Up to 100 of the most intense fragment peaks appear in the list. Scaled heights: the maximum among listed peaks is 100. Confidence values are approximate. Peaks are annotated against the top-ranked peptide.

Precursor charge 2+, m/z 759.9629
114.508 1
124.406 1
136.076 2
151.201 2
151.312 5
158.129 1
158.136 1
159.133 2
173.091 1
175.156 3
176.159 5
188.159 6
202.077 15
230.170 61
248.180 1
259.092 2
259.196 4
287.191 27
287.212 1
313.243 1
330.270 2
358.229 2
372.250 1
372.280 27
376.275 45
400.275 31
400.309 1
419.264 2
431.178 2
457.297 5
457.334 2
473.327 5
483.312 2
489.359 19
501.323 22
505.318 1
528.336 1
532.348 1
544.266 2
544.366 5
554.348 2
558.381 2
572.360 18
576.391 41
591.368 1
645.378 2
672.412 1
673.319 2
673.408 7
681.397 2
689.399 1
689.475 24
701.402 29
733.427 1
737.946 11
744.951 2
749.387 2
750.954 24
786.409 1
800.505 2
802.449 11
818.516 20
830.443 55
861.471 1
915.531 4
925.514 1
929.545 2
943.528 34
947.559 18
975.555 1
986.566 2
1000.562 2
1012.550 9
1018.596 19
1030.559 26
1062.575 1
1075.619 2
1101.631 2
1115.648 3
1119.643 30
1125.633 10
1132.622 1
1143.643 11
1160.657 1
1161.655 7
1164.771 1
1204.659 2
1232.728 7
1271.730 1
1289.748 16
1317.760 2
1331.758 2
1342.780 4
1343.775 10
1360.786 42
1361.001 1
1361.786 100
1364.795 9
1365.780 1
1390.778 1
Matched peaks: 376.275 (y1 +K(tmt)) | 489.359 (y2 +L) | 576.391 (y3 +S) | 689.475 (y4 +I) | 818.516 (y5 +E) | 947.559 (y6 +E) | 1018.596 (y7 +A) | 1119.643 (y8 +T) | 1232.728 (y9 +I) | 287.191 (b1 +(tmt)-G) | 400.275 (b2 +I) | 501.323 (b3 +T) | 572.360 (b4 +A) | 701.402 (b5 +E) | 830.443 (b6 +E) | 943.528 (b7 +I) | 1030.559 (b8 +S) | 1143.643 (b9 +L) | 558.381 (y3-18) | 800.505 (y5-18) | 929.545 (y6-18) | 1101.631 (y8-18) | 483.312 (b3-18) | 554.348 (b4-18) | 925.514 (b7-18) | 1012.550 (b8-18) | 1125.633 (b9-18) | 259.196 (a1) | 372.280 (a2) | 473.327 (a3) | 544.366 (a4) | 673.408 (a5) | 802.449 (a6) | 915.531 (a7) | 1115.648 (a9) | 750.954 (prec-18^2) | 173.091 (internal TA) | 259.092 (internal EE) | 431.178 (internal TAEE) | 230.170 (tag ion)
Peptide matches:
1) (tmt)-GITAEEISLK(tmt) (99%)
Modifications: a TMT 6/10/11-plex tag on the N-terminus and a TMT 6/10/11-plex tag on K10
Molecular formula: C62[13C]8H121N13[15N]2O21
Precursor mass error: +2.8 ppm
Matched intensity: 68%
Cleavages seen: 9 of 9
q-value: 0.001
Protein match: Phenylacetate-coenzyme A ligase (SAMN05421785_11188, A0A1N7QG63)
Measured neutral mass: 1517.911 Da

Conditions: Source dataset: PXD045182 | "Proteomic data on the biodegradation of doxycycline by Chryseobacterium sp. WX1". The material is from Chryseobacterium sp. P567. Recorded for this sample: strain: WX1; material: cells; time: 24 h; medium: doxycycline degradation medium. The proteins were cleaved with trypsin. For these measurements the instrument was Orbitrap Exploris 480 and fragmentation was done by HCD.